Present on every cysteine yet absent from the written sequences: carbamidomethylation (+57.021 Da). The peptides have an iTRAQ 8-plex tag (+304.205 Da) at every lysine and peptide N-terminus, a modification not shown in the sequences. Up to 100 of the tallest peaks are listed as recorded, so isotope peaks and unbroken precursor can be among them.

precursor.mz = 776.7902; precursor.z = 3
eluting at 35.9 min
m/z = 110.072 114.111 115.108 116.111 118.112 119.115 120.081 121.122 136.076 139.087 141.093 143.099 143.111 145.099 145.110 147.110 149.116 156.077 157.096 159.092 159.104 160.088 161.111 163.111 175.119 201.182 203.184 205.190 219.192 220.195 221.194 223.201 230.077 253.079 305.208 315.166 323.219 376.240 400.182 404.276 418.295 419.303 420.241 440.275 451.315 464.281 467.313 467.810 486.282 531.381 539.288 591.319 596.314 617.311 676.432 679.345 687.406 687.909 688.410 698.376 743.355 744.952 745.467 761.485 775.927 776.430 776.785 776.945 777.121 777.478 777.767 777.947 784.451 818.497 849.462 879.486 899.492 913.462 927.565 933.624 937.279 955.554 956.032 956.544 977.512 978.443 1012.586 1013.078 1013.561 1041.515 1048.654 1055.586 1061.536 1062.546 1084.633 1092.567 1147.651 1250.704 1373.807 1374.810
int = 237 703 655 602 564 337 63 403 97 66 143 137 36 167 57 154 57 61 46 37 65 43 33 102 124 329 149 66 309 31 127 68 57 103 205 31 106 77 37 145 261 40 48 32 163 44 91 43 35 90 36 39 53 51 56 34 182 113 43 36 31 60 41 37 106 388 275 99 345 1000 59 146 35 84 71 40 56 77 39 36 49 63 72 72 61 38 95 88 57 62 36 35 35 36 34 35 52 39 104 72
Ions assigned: y1 +R (175.119), y5 (933.624), y5 2+ (467.313), y6 +D (1048.654), y9 +PEV (1373.807), y9 2+ (687.406), y11 2+ +GH (784.451), y13 2+ +TE (899.492), y14 2+ +I (956.032), b1 +L (418.295), b2 +I (531.381), b4 +TE (761.485), b5 +G (818.497), b6 +H (955.554), b8 2+ +PE (591.319), b10 2+ +VD (698.376), precursor 3+ (776.785), imm(H) (110.072), tag reporter (114.111), tag reporter (115.108), tag reporter (116.111), tag reporter (118.112), tag reporter (119.115), tag reporter (121.122), y9 2+ isotope (687.909), y9 2+ 2nd isotope (688.410), precursor 3+ isotope (777.121), y9 isotope (1374.810)
Top candidate: LITEGHPEVDVINKR (confidence 0.99)
Modified residues: only the fixed ones | Molecular formula: C89[13C]14H174N28[15N]2O30 | Monoisotopic mass: 2327.3423 Da | Intensity explained: 46% | Cleavages seen: 9 of 14 | Observed mass: 2327.349 Da | Order taken from the database: T3-E4, P7-E8, V11-K14

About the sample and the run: Material from Penaeus vannamei was analysed. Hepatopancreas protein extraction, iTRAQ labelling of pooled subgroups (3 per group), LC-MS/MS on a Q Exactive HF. Recorded for this sample: material: hepatopancreas; treatment: white spot syndrome virus infection; time: 12 h post infection. Protein digestion was performed with trypsin. Recorded on Q Exactive HF.